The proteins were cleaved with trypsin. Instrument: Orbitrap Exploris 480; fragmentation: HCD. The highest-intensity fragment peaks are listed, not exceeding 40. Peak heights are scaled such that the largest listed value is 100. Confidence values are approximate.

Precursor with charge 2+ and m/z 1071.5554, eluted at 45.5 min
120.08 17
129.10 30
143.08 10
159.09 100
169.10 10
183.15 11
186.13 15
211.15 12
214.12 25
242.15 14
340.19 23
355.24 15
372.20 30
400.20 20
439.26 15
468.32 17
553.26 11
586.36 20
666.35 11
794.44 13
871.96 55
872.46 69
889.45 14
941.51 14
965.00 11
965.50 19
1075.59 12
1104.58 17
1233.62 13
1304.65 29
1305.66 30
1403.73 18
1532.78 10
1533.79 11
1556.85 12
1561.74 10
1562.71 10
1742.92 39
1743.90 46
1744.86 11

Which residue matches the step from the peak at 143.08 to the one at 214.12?
It works out to 71.04, which fits alanine (A) (residue mass 71.04).

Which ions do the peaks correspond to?
159.09 Imm-W, 872.46 y14++ isotope, 871.96 y14++, 1742.92 y14+, 372.20 a4+, 129.10 y1-H2O+, 1305.66 y10+ isotope, 1304.65 y10+, 214.12 b3+, 340.19 internal PLE, 400.20 b4+, 965.50 y15++ isotope, 1403.73 y11+, 120.08 Imm-F, 1104.58 y8+, 439.26 internal PLEV, 186.13 a3+, 941.51 y7+, 1233.62 y9+, 794.44 y6+, 211.15 internal PL, 183.15 internal PL-CO, 965.00 y15++, 1533.79 y12+ isotope, 553.26 y4+, 666.35 y5+, 143.08 b2+, 1532.78 y12+

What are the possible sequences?
1. AAAWPLEVAEYFKIDQYK (confidence 0.99)
Probably co-isolated: AAVILISDGEANVGMDPVTAAK (2+), giving 242.15 b3+, 355.24 b4+, 586.36 y6+, 889.45 y9+